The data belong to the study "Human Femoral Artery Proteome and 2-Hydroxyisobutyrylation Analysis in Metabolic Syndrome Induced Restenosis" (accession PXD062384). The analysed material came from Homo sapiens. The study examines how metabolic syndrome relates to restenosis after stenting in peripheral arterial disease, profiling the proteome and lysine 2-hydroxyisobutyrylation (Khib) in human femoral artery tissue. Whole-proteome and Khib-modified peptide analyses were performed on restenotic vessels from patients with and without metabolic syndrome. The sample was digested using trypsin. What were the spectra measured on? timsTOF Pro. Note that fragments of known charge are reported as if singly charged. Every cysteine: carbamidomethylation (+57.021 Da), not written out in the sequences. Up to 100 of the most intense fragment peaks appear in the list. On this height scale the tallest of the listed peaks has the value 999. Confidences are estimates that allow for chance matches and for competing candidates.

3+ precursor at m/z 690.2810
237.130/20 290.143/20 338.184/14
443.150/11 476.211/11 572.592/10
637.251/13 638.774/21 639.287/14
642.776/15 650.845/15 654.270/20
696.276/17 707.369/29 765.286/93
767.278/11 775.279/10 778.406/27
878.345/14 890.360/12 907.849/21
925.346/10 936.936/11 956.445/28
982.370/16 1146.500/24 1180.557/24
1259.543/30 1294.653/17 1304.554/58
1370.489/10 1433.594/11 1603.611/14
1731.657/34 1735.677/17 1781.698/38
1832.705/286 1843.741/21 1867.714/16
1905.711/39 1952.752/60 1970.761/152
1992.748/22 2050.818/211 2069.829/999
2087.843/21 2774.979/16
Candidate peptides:
  VHTECCHGD[Dehydrated]LLECADDR | 25%
  VHTE[Dehydrated]CCHGDLLECADDR | 15%
  anything else | 60%
The fragments leave the site open.
Precursor neutral mass: 2067.821 Da
Explained peaks for the first candidate: [(290.143, "y(2)"), (338.184, "b(3)"), (476.211, "y(4)"), (765.286, "y(6)"), (890.360, "b(15)^2+"), (907.849, "y(15)-H2O^2+"), (1304.554, "b(11)"), (1433.594, "b(12)"), (1731.657, "y(14)"), (1832.705, "y(15)"), (1952.752, "y(16)-NH3")]